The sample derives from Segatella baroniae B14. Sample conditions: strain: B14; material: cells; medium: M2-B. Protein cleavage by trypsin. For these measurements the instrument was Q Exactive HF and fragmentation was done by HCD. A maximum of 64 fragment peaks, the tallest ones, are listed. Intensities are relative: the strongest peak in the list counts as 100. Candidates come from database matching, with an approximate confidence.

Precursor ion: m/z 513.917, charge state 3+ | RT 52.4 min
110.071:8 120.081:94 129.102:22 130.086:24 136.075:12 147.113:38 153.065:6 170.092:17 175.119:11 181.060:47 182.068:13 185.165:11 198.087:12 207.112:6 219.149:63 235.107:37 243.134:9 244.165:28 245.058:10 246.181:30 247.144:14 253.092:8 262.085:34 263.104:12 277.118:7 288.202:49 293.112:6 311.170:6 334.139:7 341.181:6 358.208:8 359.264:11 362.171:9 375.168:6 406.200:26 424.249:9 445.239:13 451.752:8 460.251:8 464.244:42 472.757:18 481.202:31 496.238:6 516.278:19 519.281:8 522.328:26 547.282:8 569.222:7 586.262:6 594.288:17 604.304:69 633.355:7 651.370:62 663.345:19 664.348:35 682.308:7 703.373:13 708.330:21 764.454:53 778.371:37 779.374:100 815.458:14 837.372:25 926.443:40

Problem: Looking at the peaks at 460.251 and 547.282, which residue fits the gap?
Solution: A residue mass of 87.032, that of serine (S), matches the observed gap of 87.031.

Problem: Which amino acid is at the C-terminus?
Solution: R, arginine.

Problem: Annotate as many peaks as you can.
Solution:
  110.071 Imm-H
  175.119 y1+
  253.092 b2+
  288.202 y2+
  460.251 y4+
  481.202 b4+
  547.282 y5+
  594.288 b5+
  604.304 y6+
  703.373 y7+
  708.330 b6+
  837.372 b7+

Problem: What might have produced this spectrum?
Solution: HDLDLNEVGSGDIR
Confidence: 0.99
Probably mixed in: VFDFASNPK [z=2] - y1+ 147.113, y2+ 244.165, b2+ 247.144, y3+ 358.208, b3+ 362.171, y4+ 445.239, y5+ 516.278, y6+ 663.345, y7+ 778.371